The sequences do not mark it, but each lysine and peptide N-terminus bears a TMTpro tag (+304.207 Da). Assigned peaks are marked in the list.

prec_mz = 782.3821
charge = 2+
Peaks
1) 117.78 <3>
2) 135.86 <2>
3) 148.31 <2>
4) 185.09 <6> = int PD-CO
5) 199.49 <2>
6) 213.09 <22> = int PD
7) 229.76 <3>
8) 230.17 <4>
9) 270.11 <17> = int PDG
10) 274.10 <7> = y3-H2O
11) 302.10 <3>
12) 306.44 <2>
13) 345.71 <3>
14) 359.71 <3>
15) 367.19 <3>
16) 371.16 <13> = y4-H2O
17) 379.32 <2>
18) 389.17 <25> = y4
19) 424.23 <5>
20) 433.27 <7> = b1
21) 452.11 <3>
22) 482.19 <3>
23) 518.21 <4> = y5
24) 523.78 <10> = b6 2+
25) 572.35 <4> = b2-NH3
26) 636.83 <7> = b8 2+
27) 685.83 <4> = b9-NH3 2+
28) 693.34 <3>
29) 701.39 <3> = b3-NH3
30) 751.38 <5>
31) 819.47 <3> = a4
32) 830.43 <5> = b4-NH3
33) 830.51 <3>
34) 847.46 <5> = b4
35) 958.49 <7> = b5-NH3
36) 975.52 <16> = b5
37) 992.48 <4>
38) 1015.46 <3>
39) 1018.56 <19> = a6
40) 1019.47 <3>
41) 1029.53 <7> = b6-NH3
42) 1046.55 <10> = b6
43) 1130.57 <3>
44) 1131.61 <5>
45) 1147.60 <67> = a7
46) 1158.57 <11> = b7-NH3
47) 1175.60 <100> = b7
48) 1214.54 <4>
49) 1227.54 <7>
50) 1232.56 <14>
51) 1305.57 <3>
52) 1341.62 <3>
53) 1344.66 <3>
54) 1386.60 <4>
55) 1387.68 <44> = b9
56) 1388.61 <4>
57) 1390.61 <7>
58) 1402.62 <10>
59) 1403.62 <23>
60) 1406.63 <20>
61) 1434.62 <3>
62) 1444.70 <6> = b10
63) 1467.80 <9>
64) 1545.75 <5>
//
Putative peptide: QREEQAEPDGT
ID confidence: 99%
PTMs: only the fixed ones
Theoretical neutral mass: 1562.7497 Da
Mass error: -0.0 ppm
Observed mass: 1562.750 Da
Residues whose order the peaks leave open: R2-E4

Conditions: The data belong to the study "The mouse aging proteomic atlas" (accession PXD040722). Organism: Mus musculus. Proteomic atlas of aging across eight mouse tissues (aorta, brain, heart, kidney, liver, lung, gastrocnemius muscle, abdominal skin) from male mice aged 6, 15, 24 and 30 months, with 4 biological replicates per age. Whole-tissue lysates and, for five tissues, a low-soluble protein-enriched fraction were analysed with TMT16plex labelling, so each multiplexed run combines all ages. Sample details: strain: C57BL/6J; genotype: wild type; mixed in run: ages 6, 15, 24 and 30 months. The protease used was trypsin. Instrument of acquisition: Orbitrap Fusion Lumos.